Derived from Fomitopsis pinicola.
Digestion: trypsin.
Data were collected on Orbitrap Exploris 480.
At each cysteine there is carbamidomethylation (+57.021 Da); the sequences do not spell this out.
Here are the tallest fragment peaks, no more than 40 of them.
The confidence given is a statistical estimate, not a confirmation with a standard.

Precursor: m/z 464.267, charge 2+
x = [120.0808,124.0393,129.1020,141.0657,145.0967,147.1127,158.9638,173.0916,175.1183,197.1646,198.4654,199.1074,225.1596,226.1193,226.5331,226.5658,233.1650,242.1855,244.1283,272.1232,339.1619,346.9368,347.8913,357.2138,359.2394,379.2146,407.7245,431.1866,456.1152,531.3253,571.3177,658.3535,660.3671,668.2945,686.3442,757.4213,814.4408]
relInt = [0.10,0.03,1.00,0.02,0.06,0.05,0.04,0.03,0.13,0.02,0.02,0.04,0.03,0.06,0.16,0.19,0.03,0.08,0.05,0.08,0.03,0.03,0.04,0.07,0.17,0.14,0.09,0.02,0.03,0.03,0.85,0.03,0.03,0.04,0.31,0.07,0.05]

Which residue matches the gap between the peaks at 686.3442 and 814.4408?
Measured gap 128.0966 versus residue mass 128.0950: a match to lysine (K).

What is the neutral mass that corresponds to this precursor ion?
The neutral mass is 926.519 Da, from (m/z − 1.00728) × 2.

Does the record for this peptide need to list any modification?
No, nothing to report.

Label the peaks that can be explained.
y1+ 175.12; y3+ 359.24; y5+ 571.32; y6+ 686.34; y7+ 814.44; y7++ 407.72; b2+ 242.19; b3+ 357.21; b2-NH3+ 225.16; int(KD) 244.13

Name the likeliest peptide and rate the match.
LKDPDIAR
Chance of being right: 99%

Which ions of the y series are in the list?
y1, y3, y5, y6 and y7.

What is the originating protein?
Glycoside hydrolase family 125 protein (DAEQUDRAFT_749320, A0A165SWC7, Daedalea quercina), residues 120 to 127 (other genes whose proteins hold it: 1).

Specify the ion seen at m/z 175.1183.
Ion y1+ is the peak at m/z 175.1183: the last residue (R), charge 1+.